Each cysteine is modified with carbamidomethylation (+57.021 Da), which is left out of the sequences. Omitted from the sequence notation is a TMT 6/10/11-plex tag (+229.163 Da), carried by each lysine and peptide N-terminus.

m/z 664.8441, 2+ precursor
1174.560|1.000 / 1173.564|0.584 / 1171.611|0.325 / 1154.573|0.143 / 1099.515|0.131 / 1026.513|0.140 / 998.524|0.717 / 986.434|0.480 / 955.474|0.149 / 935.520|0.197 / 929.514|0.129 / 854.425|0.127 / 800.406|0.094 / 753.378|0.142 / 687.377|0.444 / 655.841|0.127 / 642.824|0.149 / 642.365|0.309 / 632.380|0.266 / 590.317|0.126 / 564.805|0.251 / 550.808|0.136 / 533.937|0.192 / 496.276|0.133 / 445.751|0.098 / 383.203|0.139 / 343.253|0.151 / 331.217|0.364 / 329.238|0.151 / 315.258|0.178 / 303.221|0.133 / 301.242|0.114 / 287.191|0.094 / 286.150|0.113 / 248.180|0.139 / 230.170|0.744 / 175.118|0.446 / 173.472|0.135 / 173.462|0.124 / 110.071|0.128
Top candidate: ISCYTTAQR
Posterior probability: 99%
Lower-ranked matches: n/a
Modifications: only the fixed ones
Chemical formula: C53[13C]4H94N15[15N]O18S
Monoisotopic mass: 1327.6757 Da
Intensity explained: 31%
Bond coverage: 7 of 8
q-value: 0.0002
Protein match: Uncharacterized protein (CTHT_0044490, G0S944)
Position in protein: 234-242
Protein's organism: Chaetomium thermophilum
Assigned peaks:
175.118	y1
230.170	whole tag
286.150	y2-NH3
315.258	a1
343.253	b1
590.317	b3
655.841	parent-H2O²⁺
753.378	b4
854.425	b5
955.474	b6
986.434	y8
1026.513	b7
1154.573	b8
Probably mixed in: TPVDISSPQR [z=2] - b4 642.365, y6 687.377, b7 929.514, y9 998.524

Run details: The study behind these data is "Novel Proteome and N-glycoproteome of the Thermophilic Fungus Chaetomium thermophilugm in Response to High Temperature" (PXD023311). The sample analysed here came from Thermochaetoides thermophila. Sample conditions: strain: CGMCC 3.17990; material: mycelium; medium: CCM medium; time: 3 days growth; temperature: 30, 50 and 55 °C mixed in one TMT set; fraction: 3. Digestion enzyme: trypsin. Spectra were recorded on Q Exactive Plus using HCD fragmentation.